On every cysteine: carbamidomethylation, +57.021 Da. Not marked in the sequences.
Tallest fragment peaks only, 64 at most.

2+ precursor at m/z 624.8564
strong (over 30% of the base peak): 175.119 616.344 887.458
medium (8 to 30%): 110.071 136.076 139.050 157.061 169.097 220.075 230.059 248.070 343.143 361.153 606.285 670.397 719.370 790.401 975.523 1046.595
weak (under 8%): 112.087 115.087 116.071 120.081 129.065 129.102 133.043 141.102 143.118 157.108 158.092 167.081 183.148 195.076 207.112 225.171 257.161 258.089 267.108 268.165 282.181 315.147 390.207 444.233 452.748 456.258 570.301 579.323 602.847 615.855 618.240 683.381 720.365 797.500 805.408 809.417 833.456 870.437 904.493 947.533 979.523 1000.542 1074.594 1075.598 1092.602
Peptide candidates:
1) RLGLTEYAAVR	99%
Elemental formula: C55H93N17O16; Precursor mass error: -0.3 ppm; Explained intensity: 51%; Observed mass: 1247.698 Da
Ions assigned:
R-17 immonium: 112.09
Y immonium: 136.08
y1-18: 157.11
y1-17: 158.09
y1: 175.12
y2-17: 257.16
b8-17(2+): 444.23
b8(2+): 452.75
y5: 579.32
parent-18(2+): 615.86
parent-17(2+): 616.34
b6: 670.40
y7: 809.42
b7: 833.46
b8-17: 887.46
b8: 904.49
a9: 947.53
b9: 975.52
y9: 979.52
a10: 1046.60
b10: 1074.59
b10 isotope: 1075.60
y10: 1092.60
Probably co-isolated: CSIPALSENTR, charge 2, m/z 624.31; its peaks: b2 248.07, b3 361.15, y3 390.21, y5 606.29, y6 719.37, y7 790.40, y9 1000.54

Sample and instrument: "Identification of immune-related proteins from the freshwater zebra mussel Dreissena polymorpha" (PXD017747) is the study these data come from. The biological source of the sample is Dreissena polymorpha. The digesting enzyme was trypsin. Spectra from Q Exactive HF.